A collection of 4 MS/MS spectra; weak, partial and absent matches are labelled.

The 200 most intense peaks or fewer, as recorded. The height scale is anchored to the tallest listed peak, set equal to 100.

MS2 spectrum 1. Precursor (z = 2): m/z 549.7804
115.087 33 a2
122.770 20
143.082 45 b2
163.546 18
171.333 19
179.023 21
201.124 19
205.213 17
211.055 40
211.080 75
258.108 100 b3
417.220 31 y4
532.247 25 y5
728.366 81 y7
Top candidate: AADLPVDGQGR, 98%
Mass error: -0.3 ppm
Bonds covered: 5 of 10
Stretches of unproven order: P5-V6, G8-R11

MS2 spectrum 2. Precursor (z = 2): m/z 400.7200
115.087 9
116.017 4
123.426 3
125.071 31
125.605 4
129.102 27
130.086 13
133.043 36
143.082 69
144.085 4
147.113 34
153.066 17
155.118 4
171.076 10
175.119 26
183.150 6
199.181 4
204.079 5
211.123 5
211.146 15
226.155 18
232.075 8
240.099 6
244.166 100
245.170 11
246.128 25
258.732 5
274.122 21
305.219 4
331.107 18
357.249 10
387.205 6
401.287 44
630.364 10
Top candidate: no confident match

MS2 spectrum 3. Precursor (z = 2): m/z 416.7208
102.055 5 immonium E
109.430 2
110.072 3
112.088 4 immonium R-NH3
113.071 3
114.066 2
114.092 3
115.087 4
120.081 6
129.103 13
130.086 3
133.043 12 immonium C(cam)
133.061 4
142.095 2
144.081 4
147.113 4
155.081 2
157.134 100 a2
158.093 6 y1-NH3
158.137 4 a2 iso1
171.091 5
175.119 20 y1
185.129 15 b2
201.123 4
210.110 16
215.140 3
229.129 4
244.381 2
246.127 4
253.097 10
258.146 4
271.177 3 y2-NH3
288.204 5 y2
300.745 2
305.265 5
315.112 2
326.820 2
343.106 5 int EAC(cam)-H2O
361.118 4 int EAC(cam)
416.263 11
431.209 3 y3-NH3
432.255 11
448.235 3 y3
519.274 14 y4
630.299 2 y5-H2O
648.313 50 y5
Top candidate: AIEAC(cam)LR, 45% or AIEAC(cam)IR, 45%

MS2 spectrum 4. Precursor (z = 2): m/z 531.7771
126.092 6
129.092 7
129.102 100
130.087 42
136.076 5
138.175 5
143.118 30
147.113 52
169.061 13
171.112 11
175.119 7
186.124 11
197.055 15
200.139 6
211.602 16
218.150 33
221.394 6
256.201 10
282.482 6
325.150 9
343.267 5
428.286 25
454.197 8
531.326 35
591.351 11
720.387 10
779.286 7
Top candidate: no peptide assigned

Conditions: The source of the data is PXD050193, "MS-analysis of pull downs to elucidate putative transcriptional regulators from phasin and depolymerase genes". Organism of origin: Cupriavidus necator H16. Sample details: strain: Re2058/pCB113 (derived from H16); material: promoter pull-down eluate from crude protein extract; medium: mineral salts medium with canola oil and urea; treatment: promoter DNA pull-down. Digestion protease: trypsin. Instrument of acquisition: Q Exactive HF. Processing: isotope clusters collapsed and converted to charge 1; other peaks left as measured.